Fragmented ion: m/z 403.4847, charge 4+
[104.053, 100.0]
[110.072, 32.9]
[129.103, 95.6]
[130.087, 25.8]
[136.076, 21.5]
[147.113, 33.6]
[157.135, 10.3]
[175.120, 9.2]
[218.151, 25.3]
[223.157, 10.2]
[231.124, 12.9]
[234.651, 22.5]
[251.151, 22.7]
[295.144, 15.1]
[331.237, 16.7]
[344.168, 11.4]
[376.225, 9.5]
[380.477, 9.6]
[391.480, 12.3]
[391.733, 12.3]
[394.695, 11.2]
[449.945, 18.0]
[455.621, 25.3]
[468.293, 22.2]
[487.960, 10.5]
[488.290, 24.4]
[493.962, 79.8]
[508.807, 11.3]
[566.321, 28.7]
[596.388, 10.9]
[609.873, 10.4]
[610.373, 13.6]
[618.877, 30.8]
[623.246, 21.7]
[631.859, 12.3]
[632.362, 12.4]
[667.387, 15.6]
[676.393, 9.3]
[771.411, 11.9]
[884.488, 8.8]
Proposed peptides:
1. MDKIREEIKHLAK, probability 0.99
Mods: none | Explained intensity: 64% | Backbone bonds with an ion: 8 of 12 | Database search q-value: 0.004 | Protein: Oxaloacetate decarboxylase, alpha subunit (SAMN02745219_01775, A0A1M6GL86)
Matched peaks: 147.11 [y1+ +K], 218.15 [y2+ +A], 331.24 [y3+ +L], 468.29 [y4+ +H], 234.65 [y4++], 596.39 [y5+ +K], 618.88 [y10++], 455.62 [y11+++ +K], 493.96 [y12+++ +D], 129.10 [y1-H2O+], 130.09 [y1-NH3+], 609.87 [y10-H2O++], 223.16 [int HL-CO], 251.15 [int HL], 104.05 [imm(M)], 110.07 [imm(H)], 610.37 [y10-H2O++ isotope]

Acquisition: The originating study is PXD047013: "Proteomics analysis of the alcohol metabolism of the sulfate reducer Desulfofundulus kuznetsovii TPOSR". Source species: Desulfofundulus sp. TPOSR. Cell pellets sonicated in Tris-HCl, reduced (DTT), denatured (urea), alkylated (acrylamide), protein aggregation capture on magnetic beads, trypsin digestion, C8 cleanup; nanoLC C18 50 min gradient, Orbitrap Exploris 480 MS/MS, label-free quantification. Recorded for this sample: strain: TPOSR (DSM 110707); genome: GCF_011393055.1; material: cells; treatment: lactate (20 mM) as electron donor; time: mid-exponential phase. The digestion used trypsin. Instrument: Orbitrap Exploris 480, HCD.